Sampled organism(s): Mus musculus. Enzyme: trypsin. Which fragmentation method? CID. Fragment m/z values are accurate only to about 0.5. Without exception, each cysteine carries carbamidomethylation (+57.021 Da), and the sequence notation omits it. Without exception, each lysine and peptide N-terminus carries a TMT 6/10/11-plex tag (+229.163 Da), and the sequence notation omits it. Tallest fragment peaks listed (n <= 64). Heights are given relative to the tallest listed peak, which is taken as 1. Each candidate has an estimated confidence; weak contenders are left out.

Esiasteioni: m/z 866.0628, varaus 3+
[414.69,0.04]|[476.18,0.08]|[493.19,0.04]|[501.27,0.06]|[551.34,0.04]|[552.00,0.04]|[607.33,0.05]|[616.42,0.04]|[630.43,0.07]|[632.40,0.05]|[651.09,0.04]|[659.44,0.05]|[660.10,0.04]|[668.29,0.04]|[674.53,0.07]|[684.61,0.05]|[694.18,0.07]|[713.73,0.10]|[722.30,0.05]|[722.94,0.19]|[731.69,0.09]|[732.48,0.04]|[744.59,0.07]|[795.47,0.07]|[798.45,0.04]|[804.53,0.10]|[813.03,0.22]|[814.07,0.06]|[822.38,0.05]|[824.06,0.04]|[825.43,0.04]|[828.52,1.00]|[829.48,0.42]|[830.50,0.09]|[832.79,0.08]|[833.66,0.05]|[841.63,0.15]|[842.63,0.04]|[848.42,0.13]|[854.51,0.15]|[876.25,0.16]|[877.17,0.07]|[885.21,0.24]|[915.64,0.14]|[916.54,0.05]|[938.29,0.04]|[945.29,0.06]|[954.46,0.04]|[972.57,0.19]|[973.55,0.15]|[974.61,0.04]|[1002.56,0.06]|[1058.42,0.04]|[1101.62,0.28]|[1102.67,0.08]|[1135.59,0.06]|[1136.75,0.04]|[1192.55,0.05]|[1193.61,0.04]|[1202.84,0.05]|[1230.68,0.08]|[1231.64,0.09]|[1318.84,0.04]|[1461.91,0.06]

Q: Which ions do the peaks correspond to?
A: y3 at 476.18 | y5 at 674.53 | y7 at 828.52 | y8 at 915.64 | y9 at 972.57 | y10 at 1135.59 | y11 at 1192.55 | b3 at 501.27 | b4 at 630.43 | b5 at 744.59 | b8 at 1002.56 | b9 at 1101.62 | b10 at 1230.68 | b11++ at 659.44 | b13 at 1461.91 | b14++ at 813.03 | b15++ at 841.63 | b16++ at 885.21 | y9-H2O at 954.46 | b15-H2O++ at 832.79 | b16-H2O++ at 876.25 | b13++ or y6 at 731.69 | y7 M+1 at 829.48 | y8 M+1 at 916.54 | y9 M+1 at 973.55 | b9 M+1 at 1102.67 | y10 M+1 at 1136.75 | y11 M+1 at 1193.61

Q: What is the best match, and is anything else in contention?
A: AEAENNSGVESSGYGSPGPTWDR
Posterior probability: 99%

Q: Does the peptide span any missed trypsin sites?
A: No.

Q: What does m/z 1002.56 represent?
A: That peak, m/z 1002.56, is b8: the first 8 residues (AEAENNSG), charge 1+.